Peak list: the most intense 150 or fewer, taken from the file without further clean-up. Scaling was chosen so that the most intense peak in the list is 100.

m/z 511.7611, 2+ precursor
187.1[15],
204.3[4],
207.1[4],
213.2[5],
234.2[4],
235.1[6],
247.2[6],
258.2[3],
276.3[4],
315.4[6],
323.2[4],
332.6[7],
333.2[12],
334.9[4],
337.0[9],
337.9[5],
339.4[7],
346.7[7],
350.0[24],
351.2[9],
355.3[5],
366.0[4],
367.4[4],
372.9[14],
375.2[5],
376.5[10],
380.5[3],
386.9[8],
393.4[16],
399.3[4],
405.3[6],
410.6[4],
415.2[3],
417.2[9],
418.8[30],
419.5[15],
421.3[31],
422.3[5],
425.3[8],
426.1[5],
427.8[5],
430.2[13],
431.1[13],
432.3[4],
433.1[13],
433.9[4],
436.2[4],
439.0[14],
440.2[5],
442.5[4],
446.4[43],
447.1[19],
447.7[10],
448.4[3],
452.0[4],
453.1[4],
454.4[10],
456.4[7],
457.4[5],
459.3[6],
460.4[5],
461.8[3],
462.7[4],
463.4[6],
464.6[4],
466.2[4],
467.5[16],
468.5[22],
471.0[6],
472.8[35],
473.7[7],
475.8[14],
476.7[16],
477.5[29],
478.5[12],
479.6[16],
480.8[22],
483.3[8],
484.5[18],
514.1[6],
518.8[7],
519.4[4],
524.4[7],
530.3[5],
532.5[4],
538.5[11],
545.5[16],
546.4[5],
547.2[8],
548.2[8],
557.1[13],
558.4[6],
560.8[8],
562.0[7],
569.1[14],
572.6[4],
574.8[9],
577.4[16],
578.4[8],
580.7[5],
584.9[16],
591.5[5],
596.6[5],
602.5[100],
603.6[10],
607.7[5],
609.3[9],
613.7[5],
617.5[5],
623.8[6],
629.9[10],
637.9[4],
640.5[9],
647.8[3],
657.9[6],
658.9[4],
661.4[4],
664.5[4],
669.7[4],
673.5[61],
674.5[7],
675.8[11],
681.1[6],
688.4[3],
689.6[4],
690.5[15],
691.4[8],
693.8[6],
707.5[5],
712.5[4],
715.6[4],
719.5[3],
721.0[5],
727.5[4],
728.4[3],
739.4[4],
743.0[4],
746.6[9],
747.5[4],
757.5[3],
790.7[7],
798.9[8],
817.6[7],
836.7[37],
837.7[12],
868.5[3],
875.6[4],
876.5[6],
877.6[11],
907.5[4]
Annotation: {"187.1": "b_2", "276.3": "y_2", "333.2": "y_3", "393.4": "a_4", "421.3": "b_4", "422.3": "b_4 M+1", "446.4": "y_4", "483.3": "y_9++", "545.5": "y_5", "546.4": "y_5 M+1", "577.4": "b_6", "602.5": "y_6", "603.6": "y_6 M+1", "673.5": "y_7", "674.5": "y_7 M+1", "690.5": "b_7", "691.4": "b_7 M+1", "836.7": "y_8", "837.7": "y_8 M+1", "876.5": "b_9"}
Candidate: GEYAGVIGEK 99%
Modifications: none
Elemental formula: C45H71N11O16
Calculated mass: 1021.5080 Da
Error: -0.4 ppm
Bond coverage: 9 of 9
Measured neutral mass: 1021.508 Da
Termini: one end was not made by the enzyme
Order taken from the database: none

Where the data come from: Sample species: Haloferax volcanii. Sample conditions: material: cytoplasmic extract, nickel affinity eluate; extract: His6-tag co-affinity isolation, tryptic digest. The peptides come from proteins digested with trypsin. Note that the data were acquired on LTQ Orbitrap Velos with CID fragmentation. Fragment m/z values are accurate only to about 0.5.